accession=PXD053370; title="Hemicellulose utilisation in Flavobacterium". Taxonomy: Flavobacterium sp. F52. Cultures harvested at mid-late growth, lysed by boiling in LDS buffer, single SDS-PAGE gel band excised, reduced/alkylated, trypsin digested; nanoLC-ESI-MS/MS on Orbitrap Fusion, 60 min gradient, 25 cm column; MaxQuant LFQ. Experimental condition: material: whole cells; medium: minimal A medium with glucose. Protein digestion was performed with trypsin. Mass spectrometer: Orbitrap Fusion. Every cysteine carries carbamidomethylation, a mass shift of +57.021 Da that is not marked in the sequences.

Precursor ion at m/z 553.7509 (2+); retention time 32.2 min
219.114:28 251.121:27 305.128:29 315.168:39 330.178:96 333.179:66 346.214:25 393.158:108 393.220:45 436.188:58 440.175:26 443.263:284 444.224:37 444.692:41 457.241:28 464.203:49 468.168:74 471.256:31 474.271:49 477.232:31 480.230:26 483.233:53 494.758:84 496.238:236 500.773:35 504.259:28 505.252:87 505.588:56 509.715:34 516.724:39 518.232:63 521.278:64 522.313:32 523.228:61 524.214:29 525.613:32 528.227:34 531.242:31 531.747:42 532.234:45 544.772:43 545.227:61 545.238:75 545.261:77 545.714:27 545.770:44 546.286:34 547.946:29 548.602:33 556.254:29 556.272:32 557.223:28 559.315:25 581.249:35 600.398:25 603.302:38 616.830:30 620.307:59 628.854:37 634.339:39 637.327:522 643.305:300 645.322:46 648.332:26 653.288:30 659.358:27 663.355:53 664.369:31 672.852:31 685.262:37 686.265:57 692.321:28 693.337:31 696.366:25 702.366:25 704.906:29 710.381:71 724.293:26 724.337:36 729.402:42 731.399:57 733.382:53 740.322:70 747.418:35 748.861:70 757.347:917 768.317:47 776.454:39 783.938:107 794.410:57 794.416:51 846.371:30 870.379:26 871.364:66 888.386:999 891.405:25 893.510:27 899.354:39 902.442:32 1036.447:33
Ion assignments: 219.11 [b2], 315.17 [y3-H2O], 333.18 [y3], 393.16 [int(FMN)], 436.19 [y7-NH3++], 444.69 [y7++], 496.24 [y4], 509.72 [y8-NH3++], 518.23 [y8++], 545.24 [p-NH3++], 643.31 [y5], 740.32 [y6-NH3], 757.35 [y6], 870.38 [y7-H2O], 871.36 [y7-NH3], 888.39 [y7]
Call: AFMNFYEGK
Posterior probability: 99%
Matched intensity: 43%
Bond coverage: 6 of 8
Residues whose order the peaks leave open: E7-K9